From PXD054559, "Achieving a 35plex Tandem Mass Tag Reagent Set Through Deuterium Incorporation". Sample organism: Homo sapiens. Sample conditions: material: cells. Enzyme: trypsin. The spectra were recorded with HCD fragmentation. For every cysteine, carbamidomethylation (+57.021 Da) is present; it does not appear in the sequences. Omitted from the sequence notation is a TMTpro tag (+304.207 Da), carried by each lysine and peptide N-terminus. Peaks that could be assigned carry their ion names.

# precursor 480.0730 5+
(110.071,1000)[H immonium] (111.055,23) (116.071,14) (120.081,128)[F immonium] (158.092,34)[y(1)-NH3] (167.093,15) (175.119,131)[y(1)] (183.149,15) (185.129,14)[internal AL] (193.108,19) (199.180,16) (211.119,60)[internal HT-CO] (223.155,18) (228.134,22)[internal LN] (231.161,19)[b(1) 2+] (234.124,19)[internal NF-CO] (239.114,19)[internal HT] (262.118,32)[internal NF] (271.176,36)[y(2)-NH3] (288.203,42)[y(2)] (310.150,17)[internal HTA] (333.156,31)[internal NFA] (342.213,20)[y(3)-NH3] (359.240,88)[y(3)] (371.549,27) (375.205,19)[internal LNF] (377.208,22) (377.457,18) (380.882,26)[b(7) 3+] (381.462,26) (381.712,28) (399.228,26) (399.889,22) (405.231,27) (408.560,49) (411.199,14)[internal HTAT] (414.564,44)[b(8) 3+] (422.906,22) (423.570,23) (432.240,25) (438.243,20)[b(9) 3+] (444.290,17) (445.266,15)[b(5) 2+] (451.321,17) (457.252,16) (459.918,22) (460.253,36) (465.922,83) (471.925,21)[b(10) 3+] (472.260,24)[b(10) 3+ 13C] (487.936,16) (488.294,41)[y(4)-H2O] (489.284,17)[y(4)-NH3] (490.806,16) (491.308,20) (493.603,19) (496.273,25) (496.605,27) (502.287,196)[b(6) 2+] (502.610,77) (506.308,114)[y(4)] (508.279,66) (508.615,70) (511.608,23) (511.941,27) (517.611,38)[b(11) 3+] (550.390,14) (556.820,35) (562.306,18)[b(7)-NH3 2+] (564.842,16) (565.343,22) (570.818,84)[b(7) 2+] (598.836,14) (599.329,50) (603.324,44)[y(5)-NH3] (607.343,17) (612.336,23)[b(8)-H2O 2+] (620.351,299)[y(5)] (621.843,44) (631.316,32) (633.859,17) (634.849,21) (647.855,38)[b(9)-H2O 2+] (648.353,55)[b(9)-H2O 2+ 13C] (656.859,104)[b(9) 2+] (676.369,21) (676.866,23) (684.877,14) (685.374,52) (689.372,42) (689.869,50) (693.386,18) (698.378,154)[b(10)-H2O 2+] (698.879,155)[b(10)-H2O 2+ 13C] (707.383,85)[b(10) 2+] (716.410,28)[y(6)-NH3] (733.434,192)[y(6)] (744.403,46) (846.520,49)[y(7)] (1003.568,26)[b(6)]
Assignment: RPIMSNHTATHILNFALR
Reliability: very strong, 99%
PTMs: only the fixed ones; Theoretical neutral mass: 2395.3231 Da; Mass error: +2.3 ppm; Matched intensity: 70%; Protein's organism: Homo sapiens